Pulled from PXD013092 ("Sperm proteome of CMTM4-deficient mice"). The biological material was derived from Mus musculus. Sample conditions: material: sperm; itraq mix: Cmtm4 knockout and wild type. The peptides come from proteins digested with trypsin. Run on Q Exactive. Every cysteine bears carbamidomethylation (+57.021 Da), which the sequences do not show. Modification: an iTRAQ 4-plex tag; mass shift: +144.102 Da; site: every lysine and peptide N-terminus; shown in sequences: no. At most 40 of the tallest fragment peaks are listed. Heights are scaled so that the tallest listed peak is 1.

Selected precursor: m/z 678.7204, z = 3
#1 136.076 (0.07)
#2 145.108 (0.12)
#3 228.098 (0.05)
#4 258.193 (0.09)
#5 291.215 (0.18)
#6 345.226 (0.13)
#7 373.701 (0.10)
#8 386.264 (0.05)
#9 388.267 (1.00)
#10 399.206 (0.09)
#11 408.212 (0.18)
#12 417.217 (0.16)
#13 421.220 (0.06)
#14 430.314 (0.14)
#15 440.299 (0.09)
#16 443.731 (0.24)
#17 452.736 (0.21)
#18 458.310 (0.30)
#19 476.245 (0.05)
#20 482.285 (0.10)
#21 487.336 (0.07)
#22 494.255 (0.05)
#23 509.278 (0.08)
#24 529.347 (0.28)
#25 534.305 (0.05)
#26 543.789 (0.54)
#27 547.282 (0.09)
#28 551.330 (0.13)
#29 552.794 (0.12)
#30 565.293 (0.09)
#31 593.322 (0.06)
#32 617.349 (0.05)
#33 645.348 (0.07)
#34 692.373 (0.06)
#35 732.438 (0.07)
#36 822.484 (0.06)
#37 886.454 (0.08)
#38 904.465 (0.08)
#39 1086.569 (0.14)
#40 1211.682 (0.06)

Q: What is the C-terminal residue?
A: Lysine, K.

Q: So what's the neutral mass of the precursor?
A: That works out to 2033.139 Da: (m/z − 1.00728) × 3.

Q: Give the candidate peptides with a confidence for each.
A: LSHYTSALSVVSSAVPK, near certain, 99%

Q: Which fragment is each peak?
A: 136.076 is imm Y | 145.108 is tag ion | 258.193 is b_1 | 291.215 is y_1 | 345.226 is b_2 | 373.701 is b_5(2+) | 388.267 is y_2 | 408.212 is b_6-18(2+) | 417.217 is b_6(2+) | 443.731 is b_7-18(2+) | 452.736 is b_7(2+) | 482.285 is b_3 | 487.336 is y_3 | 509.278 is b_8(2+) | 543.789 is b_9-18(2+) | 552.794 is b_9(2+) | 593.322 is b_10-18(2+) | 617.349 is a_4 | 645.348 is b_4 | 732.438 is y_6 | 886.454 is b_7-18 | 904.465 is b_7 | 1086.569 is b_9-18

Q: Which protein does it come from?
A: GPI inositol-deacylase (Pgap1, Q3UUQ7), residues 259 to 275.

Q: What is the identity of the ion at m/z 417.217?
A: m/z 417.217 represents b_6(2+), namely the first 6 residues (LSHYTS), charge 2+.

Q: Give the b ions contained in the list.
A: b1, b2, b3, b4, b5, b6, b7, b8 and b9.